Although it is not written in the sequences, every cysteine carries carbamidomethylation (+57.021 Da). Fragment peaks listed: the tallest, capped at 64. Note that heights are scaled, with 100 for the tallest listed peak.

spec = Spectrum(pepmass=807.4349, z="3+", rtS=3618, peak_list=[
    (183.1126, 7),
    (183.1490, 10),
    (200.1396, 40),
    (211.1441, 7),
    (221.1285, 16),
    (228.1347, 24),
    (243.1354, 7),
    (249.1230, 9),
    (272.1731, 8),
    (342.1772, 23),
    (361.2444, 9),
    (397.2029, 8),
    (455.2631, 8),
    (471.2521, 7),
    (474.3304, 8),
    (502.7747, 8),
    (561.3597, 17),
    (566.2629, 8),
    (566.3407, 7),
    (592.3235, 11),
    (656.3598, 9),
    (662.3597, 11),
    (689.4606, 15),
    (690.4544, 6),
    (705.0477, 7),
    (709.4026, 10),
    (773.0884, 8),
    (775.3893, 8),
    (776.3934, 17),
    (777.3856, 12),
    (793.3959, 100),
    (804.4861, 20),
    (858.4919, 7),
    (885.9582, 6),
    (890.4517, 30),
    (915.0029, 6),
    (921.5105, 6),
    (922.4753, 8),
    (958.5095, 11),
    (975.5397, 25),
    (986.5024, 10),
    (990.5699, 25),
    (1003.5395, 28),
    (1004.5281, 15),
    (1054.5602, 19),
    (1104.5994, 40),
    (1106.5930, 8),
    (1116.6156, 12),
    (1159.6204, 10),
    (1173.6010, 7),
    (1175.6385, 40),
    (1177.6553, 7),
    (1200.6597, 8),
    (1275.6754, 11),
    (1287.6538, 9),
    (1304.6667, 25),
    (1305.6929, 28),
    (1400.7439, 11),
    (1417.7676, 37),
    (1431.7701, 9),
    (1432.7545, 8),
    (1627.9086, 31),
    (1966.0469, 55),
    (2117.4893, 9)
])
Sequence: NINIHSNPIIEANWDKSLTLK
Est. probability: 99%
Other possibilities: none in contention
Mods: none; Elemental formula: C108H174N30O33; Theoretical neutral mass: 2419.2860 Da; Matched intensity: 68%; From protein: Nucleolar protein 16 (NOP16, Q59YD8); Residues: 27-47; Measured neutral mass: 2419.283 Da; Residues the ladder does not order: N1-I2, S6-N7, T19-K21
Fragment ions:
- 183.15: int. PI-CO
- 200.14: a2
- 211.14: int. PI
- 228.13: b2
- 243.14: int. IE
- 342.18: b3
- 361.24: y3
- 397.20: b7 2+
- 455.26: b4
- 474.33: y4
- 561.36: y5
- 592.32: b5
- 689.46: y6
- 775.39: b7-H2O
- 793.40: b7
- 804.49: y7
- 890.45: b8
- 915.00: y16 2+
- 975.54: a9
- 986.50: b9-NH3
- 990.57: y8
- 1003.54: b9
- 1104.60: y9
- 1116.62: b10
- 1175.64: y10
- 1287.65: y11-NH3
- 1304.67: y11
- 1400.74: y12-NH3
- 1417.77: y12
- 1627.91: y14
- 1966.05: y17

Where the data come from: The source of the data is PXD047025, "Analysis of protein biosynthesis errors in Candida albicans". The sample is from Candida albicans. The study develops mass spectrometry and bioinformatics pipelines to detect low-level amino acid misincorporation across the Candida albicans proteome. It compares a wild-type strain with an engineered strain that misincorporates leucine at high levels at CUG codons. Each lysate was split into 8 gel fractions, and the fractions were reinjected using exclusion lists. Protease: trypsin. Spectrometer: Q Exactive.